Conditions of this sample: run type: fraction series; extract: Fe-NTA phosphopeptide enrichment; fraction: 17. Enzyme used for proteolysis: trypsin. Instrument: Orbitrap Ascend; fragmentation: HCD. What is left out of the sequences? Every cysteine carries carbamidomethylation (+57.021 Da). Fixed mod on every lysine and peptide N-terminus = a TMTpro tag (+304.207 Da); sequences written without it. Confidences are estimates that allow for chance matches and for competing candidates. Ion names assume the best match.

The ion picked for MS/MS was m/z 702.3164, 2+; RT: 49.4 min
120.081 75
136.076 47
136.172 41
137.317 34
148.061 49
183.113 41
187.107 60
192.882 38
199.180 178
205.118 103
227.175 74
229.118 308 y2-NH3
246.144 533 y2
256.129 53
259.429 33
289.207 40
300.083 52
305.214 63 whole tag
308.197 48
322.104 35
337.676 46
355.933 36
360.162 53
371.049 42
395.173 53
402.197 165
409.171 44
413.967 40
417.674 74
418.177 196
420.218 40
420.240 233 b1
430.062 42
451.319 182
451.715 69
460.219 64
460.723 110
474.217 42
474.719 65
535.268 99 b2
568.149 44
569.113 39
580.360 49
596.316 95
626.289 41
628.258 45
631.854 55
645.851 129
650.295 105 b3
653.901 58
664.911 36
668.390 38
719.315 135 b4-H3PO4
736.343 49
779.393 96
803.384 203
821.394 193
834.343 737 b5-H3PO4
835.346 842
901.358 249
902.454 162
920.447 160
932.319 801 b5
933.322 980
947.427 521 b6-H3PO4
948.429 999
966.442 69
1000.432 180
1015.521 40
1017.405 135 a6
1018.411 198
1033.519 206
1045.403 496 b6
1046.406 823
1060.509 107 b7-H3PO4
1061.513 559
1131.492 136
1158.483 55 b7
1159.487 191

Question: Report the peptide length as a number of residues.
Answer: 9 residues long.

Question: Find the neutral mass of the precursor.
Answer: 1402.618 Da, where the mass equals 2 times (m/z − 1.00728).

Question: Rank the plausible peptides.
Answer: DDDS[+79.9663]DLILN, probability 99%

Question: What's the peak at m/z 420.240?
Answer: Peak at m/z 420.240, assigned b1: the first residue (D), charge 1+.

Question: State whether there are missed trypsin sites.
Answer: It has none.